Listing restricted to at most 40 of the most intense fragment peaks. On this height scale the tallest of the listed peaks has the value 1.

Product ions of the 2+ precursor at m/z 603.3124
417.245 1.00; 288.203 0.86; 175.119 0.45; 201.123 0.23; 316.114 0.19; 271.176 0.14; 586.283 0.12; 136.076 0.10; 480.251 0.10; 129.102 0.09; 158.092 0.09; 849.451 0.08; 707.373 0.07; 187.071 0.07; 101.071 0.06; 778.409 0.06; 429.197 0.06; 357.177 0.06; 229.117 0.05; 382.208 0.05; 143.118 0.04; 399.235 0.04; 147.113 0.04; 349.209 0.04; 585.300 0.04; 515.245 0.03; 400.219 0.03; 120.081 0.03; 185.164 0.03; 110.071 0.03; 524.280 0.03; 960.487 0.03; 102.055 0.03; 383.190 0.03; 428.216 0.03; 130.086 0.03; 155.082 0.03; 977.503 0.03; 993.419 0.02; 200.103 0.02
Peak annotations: 101.071 is imm(Q) | 129.102 is y1-H2O | 130.086 is y1-NH3 | 147.113 is y1 | 201.123 is a2 | 229.117 is b2 | 349.209 is y3 | 357.177 is b3 | 400.219 is a4 | 428.216 is b4 | 480.251 is y4 | 707.373 is y7 | 778.409 is y8 | 849.451 is y9 | 960.487 is y10-NH3 | 977.503 is y10
Putative peptide: DIQAAGGIMTTK
Confidence: 0.99
Modifications: none
Bonds covered: 7 of 11
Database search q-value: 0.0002
Taxon: Felis catus
Observed mass: 1204.610 Da
Stretches of unproven order: D1-I2, G6-I8

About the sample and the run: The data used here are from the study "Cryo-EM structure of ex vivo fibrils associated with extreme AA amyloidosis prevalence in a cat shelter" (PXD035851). Sample origin: Felis catus. AA amyloid fibrils were extracted post-mortem from the kidney of a domestic short hair cat that died of renal failure in a shelter with high AA amyloidosis prevalence. The fibril extract was analysed by cryo-EM for structure and by LC-MS/MS to identify the fibril protein (serum amyloid A). There is a single proteomics run and no comparison groups. Recorded for this sample: strain: domestic short hair; material: kidney; health: AA amyloidosis with renal failure; setting: animal shelter. The digest was prepared with trypsin. Mass spectrometer Q Exactive, fragmentation HCD.